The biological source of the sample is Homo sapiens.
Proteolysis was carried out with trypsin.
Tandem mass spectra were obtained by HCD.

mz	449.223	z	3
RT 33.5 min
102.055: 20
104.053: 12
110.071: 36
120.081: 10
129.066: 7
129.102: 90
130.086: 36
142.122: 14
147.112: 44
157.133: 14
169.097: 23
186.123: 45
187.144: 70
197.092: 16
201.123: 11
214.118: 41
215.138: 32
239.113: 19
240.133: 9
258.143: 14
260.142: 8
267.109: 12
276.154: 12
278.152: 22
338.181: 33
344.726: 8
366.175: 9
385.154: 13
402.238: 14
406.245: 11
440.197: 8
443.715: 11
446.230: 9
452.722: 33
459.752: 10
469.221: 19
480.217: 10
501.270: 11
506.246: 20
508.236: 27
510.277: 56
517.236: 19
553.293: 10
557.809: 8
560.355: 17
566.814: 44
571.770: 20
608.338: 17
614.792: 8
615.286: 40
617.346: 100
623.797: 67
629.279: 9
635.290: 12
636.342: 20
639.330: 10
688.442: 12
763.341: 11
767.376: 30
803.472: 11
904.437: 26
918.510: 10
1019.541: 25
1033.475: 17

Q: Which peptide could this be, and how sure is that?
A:
1. VNVEHMTEKMK - very high

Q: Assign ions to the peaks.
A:
imm(E): 102.06
imm(M): 104.05
imm(H): 110.07
y1-H2O: 129.10
y1-NH3: 130.09
y1: 147.11
a2: 186.12
b2-NH3: 197.09
b2: 214.12
y2-H2O: 260.14
y2: 278.15
int VEH: 366.18
y3: 406.25
y7-H2O^2: 443.72
y7^2: 452.72
int NVEH: 480.22
y8-H2O^2: 508.24
y8^2: 517.24
y10-H2O^2: 614.79
y10-NH3^2: 615.29
y10^2: 623.80
y5: 636.34
y6: 767.38
y7: 904.44
y8: 1033.48

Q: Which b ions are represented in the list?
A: b2.

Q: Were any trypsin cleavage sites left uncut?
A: Missed cleavages: 1; C-terminal to K9.

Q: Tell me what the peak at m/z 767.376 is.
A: The peak at m/z 767.376 is y6: the last 6 residues (MTEKMK), charge 1+.

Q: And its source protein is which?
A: ATP-dependent 6-phosphofructokinase, liver type (PFKL, P17858), residues 606 to 616.